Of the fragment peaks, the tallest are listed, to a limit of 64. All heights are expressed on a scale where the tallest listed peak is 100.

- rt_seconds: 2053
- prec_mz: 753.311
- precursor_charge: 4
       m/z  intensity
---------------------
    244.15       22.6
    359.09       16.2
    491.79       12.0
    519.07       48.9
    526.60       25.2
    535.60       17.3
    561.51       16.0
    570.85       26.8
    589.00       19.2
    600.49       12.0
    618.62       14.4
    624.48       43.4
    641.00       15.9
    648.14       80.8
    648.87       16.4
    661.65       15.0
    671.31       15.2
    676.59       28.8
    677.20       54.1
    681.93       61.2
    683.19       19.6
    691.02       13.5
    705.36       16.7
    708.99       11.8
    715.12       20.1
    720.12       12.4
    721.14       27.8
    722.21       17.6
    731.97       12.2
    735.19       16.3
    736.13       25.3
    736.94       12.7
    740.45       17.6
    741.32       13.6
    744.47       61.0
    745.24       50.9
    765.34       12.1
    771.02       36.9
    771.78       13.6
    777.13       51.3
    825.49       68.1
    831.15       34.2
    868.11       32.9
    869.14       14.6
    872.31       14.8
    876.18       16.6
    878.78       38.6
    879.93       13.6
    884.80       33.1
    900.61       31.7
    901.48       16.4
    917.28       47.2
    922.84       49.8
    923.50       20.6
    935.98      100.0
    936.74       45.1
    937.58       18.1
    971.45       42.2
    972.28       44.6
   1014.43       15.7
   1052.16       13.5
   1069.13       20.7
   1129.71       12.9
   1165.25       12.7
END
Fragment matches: y2 +PK at 244.15; y3 +D at 359.09; y4 +C[+57.0215] at 519.07; y5 +Y at 681.93; y7 +DA at 868.11; y8 2+ +N at 491.79; y9 +S at 1069.13; y16 2+ at 878.78; b16 2+ at 900.61; b17 2+ +A at 935.98; b18 2+ +A at 971.45; b18 3+ at 648.14; b20 3+ +SN at 715.12; b21 2+ +D at 1129.71; b22 2+ +A at 1165.25; b22 3+ at 777.13; b24 3+ +YC[+57.0215] at 884.80; y6-H2O at 735.19; y6-NH3 at 736.13; y9-NH3 at 1052.16; y6-NH3 iso1 at 736.94; y7 iso1 at 869.14
Top hit: VSHETGSFC[+57.0215]HIEENDGAASNDAYC[+57.0215]DPK (99%)
Mods: carbamidomethylation on C9 and carbamidomethylation on C24
Matched intensity: 40%
Bond coverage: 11 of 26
Cleavage: one end was not made by the enzyme
Residues whose order the peaks leave open: V1-I11, E12-G16, P26-K27

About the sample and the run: enzyme=trypsin. Acquired with CID fragmentation. Fragment masses are of low resolution, good to about 0.5 m/z.